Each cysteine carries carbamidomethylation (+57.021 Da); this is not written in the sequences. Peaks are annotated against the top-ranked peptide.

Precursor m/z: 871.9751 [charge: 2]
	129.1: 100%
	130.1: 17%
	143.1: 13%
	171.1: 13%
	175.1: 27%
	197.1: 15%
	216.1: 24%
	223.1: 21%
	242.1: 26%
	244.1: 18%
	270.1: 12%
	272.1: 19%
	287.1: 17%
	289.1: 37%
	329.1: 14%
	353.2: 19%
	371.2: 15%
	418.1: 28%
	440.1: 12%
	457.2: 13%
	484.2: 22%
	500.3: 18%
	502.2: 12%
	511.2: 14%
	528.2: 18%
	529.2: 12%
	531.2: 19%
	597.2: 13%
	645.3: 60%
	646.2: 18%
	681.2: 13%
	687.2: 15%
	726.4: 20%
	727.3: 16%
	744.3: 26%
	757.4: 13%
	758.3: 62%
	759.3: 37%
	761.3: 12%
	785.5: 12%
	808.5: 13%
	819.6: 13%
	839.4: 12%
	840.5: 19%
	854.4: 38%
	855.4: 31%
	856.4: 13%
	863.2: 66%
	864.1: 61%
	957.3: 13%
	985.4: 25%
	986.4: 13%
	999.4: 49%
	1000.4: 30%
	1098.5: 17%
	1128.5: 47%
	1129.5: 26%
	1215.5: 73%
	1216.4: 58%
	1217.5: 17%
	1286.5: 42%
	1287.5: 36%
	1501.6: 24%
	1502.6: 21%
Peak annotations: y1 at 175.1; b2 at 242.1; y2-NH3 at 272.1; y2 at 289.1; b3 at 329.1; y3 at 418.1; b4-NH3 at 440.1; b4 at 457.2; y8++ or a5 at 500.3; b5-NH3 at 511.2; b5 at 528.2; y4 at 531.2; b6-H2O at 597.2; y5 at 645.3; y5 13C at 646.2; b7-H2O at 726.4; b7 at 744.3; y6 at 758.3; y6 13C at 759.3; b8-H2O or y7-NH3 at 854.4; prec-H2O++ at 863.2; b9 at 985.4; b9 13C at 986.4; y8 at 999.4; y8 13C at 1000.4; b10 at 1098.5; y9 at 1128.5; y9 13C at 1129.5; y10 at 1215.5; y10 13C at 1216.4; y11 at 1286.5; y11 13C at 1287.5; y13 at 1501.6; y13 13C at 1502.6
Candidates, best first:
* KLSQASEQIINLENR - almost certain
Modified residues: none; Formula: C73H127N23O26; Calculated mass: 1741.9323 Da; Share of listed intensity explained: 64%; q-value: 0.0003; From protein: Uncharacterized protein (A0A913WWE5); Residues: 1611-1625; Taxon: Exaiptasia diaphana; Order not fixed by the main ion series: K1-L2, Q8-I9

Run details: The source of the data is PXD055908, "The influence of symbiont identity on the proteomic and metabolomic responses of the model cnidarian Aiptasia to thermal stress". The sample was sourced from Exaiptasia diaphana. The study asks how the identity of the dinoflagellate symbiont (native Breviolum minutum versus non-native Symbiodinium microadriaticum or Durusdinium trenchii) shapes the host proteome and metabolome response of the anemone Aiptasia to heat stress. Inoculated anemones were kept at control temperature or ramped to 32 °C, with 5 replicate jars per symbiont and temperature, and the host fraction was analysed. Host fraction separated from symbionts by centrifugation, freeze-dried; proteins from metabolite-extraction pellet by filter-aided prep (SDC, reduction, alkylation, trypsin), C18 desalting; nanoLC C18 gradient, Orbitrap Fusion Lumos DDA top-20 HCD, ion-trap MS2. Experimental condition: material: host tissue fraction (symbionts removed). The peptides result from digestion with trypsin. Fragmentation was carried out by HCD, with Orbitrap Fusion Lumos as the instrument. Fragments were measured at unit resolution, so match them within 0.5 m/z.